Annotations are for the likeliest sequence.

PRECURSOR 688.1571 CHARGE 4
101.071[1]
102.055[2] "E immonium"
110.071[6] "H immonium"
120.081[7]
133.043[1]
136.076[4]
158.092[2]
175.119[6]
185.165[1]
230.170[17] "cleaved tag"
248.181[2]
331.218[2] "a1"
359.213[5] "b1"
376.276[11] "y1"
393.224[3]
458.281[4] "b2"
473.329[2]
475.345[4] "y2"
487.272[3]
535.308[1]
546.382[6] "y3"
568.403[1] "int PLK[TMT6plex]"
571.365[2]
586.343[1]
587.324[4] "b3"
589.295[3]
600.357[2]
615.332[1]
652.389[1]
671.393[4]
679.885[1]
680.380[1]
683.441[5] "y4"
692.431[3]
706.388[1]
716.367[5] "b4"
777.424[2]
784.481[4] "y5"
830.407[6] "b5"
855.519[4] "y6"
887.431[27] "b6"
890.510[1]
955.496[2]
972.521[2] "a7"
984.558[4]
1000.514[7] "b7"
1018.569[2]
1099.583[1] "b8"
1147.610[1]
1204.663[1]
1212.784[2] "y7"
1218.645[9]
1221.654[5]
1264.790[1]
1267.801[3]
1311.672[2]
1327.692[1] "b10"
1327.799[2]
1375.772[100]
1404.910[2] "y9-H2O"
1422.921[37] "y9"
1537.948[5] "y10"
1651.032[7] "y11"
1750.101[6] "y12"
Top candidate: [TMT6plex]-EVEENGIVLDPLK[TMT6plex]ATHAVK[TMT6plex] (99%)
Modifications: a TMT 6/10/11-plex tag on the N-terminus, a TMT 6/10/11-plex tag on K13 and a TMT 6/10/11-plex tag on K19
Formula: C115[13C]12H212N27[15N]3O36
Theoretical neutral mass: 2748.5994 Da
Explained intensity: 49%
Backbone bonds with an ion: 17 of 18
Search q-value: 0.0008
Protein's organism: Homo sapiens
Precursor neutral mass: 2748.599 Da

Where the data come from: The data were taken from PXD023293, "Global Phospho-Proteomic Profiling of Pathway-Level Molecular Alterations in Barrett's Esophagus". Origin (species): Homo sapiens. Proteolysis was carried out with trypsin. Source instrument: Q Exactive HF-X. The software merged each recognised isotope cluster into one peak at charge 1.